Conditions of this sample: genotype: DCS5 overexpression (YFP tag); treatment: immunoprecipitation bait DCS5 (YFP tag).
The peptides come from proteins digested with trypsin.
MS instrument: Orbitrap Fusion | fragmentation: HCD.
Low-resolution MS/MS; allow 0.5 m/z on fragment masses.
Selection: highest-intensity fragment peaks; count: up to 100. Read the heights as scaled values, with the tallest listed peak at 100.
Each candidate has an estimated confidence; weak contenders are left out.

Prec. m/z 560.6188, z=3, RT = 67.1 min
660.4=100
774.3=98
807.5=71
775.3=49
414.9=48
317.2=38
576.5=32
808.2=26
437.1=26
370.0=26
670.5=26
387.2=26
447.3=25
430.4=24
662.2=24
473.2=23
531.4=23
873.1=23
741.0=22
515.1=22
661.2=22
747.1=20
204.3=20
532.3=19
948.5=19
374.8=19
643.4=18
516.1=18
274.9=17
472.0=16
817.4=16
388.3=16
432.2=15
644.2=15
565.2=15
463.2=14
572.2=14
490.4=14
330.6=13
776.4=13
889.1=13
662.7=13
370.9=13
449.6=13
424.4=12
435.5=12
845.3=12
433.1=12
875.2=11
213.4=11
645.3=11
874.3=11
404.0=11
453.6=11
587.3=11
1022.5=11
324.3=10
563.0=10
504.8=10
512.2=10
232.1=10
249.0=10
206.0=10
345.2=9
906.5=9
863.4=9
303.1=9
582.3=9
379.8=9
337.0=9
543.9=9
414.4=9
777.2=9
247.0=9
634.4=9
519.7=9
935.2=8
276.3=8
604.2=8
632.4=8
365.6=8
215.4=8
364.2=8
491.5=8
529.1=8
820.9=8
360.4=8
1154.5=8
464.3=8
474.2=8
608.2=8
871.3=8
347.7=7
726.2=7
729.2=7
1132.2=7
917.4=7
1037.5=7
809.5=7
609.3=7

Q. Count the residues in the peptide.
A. Residues: 14.

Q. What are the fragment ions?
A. 204.3 (y2), 247.0 (b2), 317.2 (y3), 430.4 (y4), 531.4 (y5), 643.4 (y6-NH3 or b5-NH3), 660.4 (y6), 774.3 (b6), 775.3 (b6 isotope), 807.5 (y7), 906.5 (y8)

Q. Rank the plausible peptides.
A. DMREQNVFETLIGK (confidence 0.99)

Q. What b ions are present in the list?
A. b2 and b6.

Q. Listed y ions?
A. y2, y3, y4, y5, y6, y7 and y8.